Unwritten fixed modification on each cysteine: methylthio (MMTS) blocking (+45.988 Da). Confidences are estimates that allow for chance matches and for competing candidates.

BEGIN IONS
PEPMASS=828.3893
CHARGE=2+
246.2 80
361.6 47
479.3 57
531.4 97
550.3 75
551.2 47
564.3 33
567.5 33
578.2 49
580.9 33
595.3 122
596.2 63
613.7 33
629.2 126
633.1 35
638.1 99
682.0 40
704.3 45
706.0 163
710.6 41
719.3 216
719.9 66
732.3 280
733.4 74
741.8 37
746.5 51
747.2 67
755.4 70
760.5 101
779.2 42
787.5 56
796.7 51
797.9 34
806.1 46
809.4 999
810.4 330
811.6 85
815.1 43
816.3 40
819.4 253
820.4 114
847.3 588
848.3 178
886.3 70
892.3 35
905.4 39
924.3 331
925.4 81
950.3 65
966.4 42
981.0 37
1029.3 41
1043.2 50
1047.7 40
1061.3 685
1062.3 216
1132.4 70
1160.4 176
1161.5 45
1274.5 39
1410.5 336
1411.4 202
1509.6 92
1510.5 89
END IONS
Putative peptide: FAYNVHDPSTYDVK (confident)
Formula: C76H106N18O24 | Share of listed intensity explained: 78% | Bonds covered: 9 of 13 | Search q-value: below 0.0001 | Protein: Cuticular protein (BEMITA_LOCUS4203, A0A9P0G1F7) | Species: Bemisia tabaci | Order taken from the database: F1-A2, P8-T10, Y11-D12
Peak identities:
246.2  y2
531.4  y9(2+)
578.2  b5-NH3
580.9  y10(2+)
595.3  b5
596.2  b5 13C
629.2  y11-H2O(2+) or y11-NH3(2+)
638.1  y11(2+)
704.3  a6
706.0  b12(2+)
719.3  y12(2+)
732.3  b6
733.4  b6 13C
809.4  y7
810.4  y7 13C
819.4  precursor-H2O(2+)
847.3  b7
848.3  b7 13C
924.3  y8
925.4  y8 13C
1061.3  y9
1062.3  y9 13C
1132.4  b10
1160.4  y10
1161.5  y10 13C
1274.5  y11
1410.5  b12
1411.4  b12 13C
1509.6  b13
1510.5  b13 13C

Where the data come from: The sample material stems from Bemisia tabaci. Conditions of this sample: material: whole adult insects; medium: cotton seedlings. Cleaved with trypsin. The peptides were measured on LTQ Orbitrap Velos. MS2 resolution: low (0.5 m/z tolerance).